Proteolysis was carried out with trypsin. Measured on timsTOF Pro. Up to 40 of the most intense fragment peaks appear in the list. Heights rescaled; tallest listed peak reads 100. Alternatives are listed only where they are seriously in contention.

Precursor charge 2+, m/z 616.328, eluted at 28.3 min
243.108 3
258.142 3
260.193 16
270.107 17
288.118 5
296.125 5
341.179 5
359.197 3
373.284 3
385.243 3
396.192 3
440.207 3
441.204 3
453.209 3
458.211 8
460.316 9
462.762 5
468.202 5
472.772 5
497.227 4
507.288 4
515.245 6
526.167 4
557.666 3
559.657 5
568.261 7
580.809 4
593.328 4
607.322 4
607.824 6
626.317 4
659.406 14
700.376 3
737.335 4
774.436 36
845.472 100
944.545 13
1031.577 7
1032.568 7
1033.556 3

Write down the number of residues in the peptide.
Its length is 12 residues.

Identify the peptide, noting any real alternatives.
AESVADAQSLIK [confident]

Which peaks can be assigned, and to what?
260.19: y2+; 373.28: y3+; 460.32: y4+; 659.41: y6+; 774.44: y7+; 845.47: y8+; 944.55: y9+; 472.77: y9++; 1031.58: y10+; 580.81: y11++; 288.12: b3+; 507.29: y10-H2O++; 270.11: b3-H2O+; 440.21: b5-H2O+; 607.32: p-H2O++; 607.82: p-NH3++; 258.14: internal SVA